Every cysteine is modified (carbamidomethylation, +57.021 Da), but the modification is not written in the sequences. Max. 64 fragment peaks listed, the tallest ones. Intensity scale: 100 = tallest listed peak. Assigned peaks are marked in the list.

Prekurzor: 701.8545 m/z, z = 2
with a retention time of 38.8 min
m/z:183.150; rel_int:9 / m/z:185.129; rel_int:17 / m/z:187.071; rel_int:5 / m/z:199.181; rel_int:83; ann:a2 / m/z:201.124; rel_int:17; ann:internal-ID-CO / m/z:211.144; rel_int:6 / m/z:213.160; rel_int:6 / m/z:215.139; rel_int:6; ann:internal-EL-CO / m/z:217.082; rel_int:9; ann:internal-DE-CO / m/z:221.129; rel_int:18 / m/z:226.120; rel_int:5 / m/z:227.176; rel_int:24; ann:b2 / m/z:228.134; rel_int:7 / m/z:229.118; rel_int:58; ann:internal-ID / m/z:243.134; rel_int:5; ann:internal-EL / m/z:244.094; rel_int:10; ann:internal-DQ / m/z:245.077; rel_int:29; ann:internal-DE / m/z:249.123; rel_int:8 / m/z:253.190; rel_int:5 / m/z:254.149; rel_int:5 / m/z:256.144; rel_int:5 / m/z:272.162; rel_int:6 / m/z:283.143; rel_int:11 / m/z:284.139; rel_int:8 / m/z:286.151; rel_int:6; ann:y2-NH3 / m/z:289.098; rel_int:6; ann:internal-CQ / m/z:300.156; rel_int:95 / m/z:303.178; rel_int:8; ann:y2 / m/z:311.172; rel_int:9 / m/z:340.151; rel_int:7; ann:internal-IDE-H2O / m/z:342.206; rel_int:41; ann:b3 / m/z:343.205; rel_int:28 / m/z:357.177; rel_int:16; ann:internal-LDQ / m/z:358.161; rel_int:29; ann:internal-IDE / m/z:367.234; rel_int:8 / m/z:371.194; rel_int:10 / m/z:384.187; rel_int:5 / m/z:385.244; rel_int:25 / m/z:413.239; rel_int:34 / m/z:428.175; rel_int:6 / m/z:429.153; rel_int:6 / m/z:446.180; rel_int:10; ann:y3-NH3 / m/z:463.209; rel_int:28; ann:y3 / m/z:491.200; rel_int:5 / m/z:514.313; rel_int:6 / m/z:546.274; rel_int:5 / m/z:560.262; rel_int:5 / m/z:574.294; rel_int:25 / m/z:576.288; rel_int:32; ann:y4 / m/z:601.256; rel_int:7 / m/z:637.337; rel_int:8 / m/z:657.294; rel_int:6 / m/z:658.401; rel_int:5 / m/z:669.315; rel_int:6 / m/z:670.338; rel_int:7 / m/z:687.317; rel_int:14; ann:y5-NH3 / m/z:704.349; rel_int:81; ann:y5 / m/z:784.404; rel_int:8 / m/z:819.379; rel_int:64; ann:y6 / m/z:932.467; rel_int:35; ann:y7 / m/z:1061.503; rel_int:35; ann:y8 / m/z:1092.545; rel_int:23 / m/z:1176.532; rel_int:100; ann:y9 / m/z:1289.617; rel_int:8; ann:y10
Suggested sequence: IIDELDQICQR
ID confidence: 0.99
Elemental formula: C58H99N17O21S
Intensity explained: 62%
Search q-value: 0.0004
Order not shown by the fragments: Q10-R11

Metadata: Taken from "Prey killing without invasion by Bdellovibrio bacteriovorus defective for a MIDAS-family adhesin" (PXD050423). Experimental condition: organism: Escherichia coli prey with Bdellovibrio bacteriovorus predator; strain: B. bacteriovorus HD100 Δbd0875 on E. coli S17-1; material: empty bdelloplasts enriched by Percoll gradient; genotype: predator deletion of bd0875 (MIDAS adhesin). Proteins were digested with trypsin. Fragmentation by HCD; spectra measured on Q Exactive.